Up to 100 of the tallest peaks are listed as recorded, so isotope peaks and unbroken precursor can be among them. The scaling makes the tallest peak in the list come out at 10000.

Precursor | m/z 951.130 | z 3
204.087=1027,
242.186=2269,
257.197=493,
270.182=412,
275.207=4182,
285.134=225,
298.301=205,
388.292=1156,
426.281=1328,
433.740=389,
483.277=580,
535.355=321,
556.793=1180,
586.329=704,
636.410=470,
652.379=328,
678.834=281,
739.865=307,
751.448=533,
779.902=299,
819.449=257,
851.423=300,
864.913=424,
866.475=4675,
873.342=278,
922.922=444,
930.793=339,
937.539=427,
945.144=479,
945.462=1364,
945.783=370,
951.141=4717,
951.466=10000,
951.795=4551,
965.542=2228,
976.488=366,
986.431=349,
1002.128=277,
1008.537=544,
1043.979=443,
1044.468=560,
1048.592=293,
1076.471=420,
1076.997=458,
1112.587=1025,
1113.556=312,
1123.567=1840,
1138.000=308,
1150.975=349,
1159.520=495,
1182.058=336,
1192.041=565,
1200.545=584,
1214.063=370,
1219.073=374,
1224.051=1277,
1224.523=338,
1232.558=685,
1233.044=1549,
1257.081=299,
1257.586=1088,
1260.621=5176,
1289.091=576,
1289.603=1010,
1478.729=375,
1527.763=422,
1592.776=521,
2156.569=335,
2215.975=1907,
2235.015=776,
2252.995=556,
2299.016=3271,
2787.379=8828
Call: [Carbamidomethyl]-LVRPEVDVM[Oxidation]C[Carbamidomethyl]TAFHDNEETFLKK
Estimated confidence: medium
Measured neutral mass: 2850.368 Da
Peaks accounted for: 242.186 = a(2); 257.197 = y(2)-H2O; 270.182 = b(2); 275.207 = y(2); 285.134 = internal FH; 388.292 = y(3); 426.281 = b(3); 433.740 = b(7)++; 483.277 = b(8)++; 535.355 = y(4); 556.793 = b(9)++; 636.410 = y(5); 652.379 = b(5); 739.865 = y(12)++; 751.448 = b(6); 864.913 = b(14)++; 866.475 = b(7); 945.462 = precursor-NH3+++; 965.542 = b(8); 1008.537 = y(8); 1043.979 = b(17)++; 1112.587 = b(9); 1123.567 = y(9); 1232.558 = b(20)++; 1260.621 = y(10); 1289.091 = b(21)++; 1289.603 = b(21)++ M+1; 1478.729 = y(12); 1527.763 = b(13)-CH4SO; 2215.975 = b(18); 2299.016 = b(19)-H2O

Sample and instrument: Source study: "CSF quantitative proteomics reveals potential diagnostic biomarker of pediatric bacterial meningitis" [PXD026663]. Sample organism: Homo sapiens. Sample details: material: cerebrospinal fluid. Proteolytic enzyme: trypsin. Tandem mass spectra were obtained on Q Exactive. Peaks come from MaxQuant's processed lists, in which most multiply charged fragments are given as 1+.